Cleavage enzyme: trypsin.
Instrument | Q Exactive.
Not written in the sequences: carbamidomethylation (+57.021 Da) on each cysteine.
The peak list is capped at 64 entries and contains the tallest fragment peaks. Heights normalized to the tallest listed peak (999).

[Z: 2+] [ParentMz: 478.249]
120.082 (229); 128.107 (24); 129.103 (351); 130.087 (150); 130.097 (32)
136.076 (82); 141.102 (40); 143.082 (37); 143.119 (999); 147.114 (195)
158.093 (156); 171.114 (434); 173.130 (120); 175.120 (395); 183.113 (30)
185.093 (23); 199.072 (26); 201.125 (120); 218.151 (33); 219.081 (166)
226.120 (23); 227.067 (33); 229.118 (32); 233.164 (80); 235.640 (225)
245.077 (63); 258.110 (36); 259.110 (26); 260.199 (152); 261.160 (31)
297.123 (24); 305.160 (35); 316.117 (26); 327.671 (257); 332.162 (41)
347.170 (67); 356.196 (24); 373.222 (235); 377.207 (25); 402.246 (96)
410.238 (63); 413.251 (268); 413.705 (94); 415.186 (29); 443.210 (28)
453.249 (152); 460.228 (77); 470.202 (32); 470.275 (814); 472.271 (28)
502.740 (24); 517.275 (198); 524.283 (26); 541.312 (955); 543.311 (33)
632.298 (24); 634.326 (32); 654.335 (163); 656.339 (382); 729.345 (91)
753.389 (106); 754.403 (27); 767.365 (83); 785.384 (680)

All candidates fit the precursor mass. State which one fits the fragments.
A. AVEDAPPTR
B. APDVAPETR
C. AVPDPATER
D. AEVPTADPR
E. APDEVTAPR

Final answer: A, AVEDAPPTR. Matches among the b and y ions: 9 for A, 1 for B, 3 for C, 2 for D and 1 for E.

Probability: 99%
What each peak is: 175.120 (y1); 373.222 (y3); 470.275 (y4); 235.640 (y4^2+); 541.312 (y5); 656.339 (y6); 785.384 (y7); 171.114 (b2); 415.186 (b4); 158.093 (y1-NH3); 356.196 (y3-NH3); 453.249 (y4-NH3); 524.283 (y5-NH3); 143.119 (a2); 201.125 (internal VE-CO); 227.067 (internal ED-H2O); 229.118 (internal VE); 245.077 (internal ED); 316.117 (internal EDA)